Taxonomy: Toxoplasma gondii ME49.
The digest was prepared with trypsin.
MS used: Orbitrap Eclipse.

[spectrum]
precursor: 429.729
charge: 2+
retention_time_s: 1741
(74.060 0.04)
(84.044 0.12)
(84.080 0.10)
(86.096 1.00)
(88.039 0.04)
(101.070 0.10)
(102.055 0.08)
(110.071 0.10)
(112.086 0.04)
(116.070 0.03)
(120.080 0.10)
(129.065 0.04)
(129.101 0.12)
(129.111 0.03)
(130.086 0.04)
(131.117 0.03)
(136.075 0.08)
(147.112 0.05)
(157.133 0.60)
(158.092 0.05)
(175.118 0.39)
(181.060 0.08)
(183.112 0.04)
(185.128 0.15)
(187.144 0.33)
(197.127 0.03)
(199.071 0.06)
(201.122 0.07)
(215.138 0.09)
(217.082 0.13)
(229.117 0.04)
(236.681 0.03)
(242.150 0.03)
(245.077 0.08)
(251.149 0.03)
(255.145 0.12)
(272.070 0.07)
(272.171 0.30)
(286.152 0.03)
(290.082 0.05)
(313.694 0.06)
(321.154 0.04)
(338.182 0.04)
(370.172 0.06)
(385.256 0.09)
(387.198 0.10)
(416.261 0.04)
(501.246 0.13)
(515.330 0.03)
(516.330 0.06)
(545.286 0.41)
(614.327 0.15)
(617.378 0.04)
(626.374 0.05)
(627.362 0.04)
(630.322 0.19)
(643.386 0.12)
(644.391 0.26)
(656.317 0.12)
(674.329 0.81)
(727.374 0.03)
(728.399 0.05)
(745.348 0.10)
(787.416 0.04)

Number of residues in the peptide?
Residue count: 7.

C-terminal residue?
Arginine (R).

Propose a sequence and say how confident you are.
ALEC(+57.02)IPR - confident

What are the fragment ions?
84.044: imm E-H2O
86.096: imm L/I
102.055: imm E
112.086: imm R-NH3
157.133: a2
158.092: y1-NH3
175.118: y1
185.128: b2
255.145: y2-NH3
272.070: int. EC(+57.02)-H2O
272.171: y2
290.082: int. EC(+57.02)
385.256: y3
545.286: y4
656.317: y5-H2O
674.329: y5
787.416: y6

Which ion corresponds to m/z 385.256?
For m/z 385.256, the assignment is y3: the last 3 residues (IPR), charge 1+.

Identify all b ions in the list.
b2.

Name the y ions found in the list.
y1, y2, y3, y4, y5 and y6.